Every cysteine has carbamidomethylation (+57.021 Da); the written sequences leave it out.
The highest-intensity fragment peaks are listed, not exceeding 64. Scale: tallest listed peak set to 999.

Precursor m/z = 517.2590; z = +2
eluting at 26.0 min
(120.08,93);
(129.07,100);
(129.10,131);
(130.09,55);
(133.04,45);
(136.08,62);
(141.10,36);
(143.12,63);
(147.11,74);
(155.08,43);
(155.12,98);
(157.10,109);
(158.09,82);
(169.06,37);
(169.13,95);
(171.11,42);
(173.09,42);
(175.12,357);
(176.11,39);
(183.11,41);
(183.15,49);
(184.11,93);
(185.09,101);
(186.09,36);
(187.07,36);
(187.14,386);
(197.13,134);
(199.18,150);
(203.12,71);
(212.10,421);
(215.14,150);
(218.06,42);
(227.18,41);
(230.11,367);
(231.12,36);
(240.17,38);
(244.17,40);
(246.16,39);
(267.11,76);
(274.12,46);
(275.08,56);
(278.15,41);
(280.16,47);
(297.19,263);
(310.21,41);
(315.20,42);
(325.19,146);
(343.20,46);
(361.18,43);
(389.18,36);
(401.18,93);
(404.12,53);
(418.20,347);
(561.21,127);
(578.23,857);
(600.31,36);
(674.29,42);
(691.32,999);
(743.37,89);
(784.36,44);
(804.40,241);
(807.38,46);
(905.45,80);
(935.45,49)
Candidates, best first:
  GATLLCGGER | 99%
Mods: only the fixed ones
Molecular formula: C41H72N14O15S
Error: +1.2 ppm
Intensity explained: 72%
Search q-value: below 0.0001
From protein: Succinate-semialdehyde dehydrogenase (gabD, B4F284)
Organism: Proteus mirabilis
Order taken from the database: G1-A2, G8-E9
Fragment ions:
ion	m/z
y6	691.32
y5	578.23
b3-H2O	212.10
TL-CO internal	187.14
b3	230.11
y1	175.12
y4	418.20
y7	804.40
TL internal	215.14
LL-CO internal	199.18
b4-H2O	325.19
TL-H2O internal	197.13
y5-NH3	561.21
b2	129.07
y4-NH3	401.18
y1-NH3	158.09
y8	905.45
CGG internal	275.08
CGGE internal	404.12
LC internal	274.12
b4	343.20
immonium C(cam)	133.04
y3	361.18
AT-H2O internal	155.08
y6-NH3	674.29
AT internal	173.09
CG internal	218.06
a4	315.20
LL internal	227.18
GE-H2O internal	169.06
b3 iso1	231.12
GE internal	187.07

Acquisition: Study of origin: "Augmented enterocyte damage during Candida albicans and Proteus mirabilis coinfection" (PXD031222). The study's record names Candida albicans and Proteus mirabilis HI4320. Recorded for this sample: strain: HI4320; medium: KBM cell culture medium; treatment: none (unconditioned medium); time: 5 h. The proteins had been digested by trypsin. MS/MS acquired on Q Exactive HF.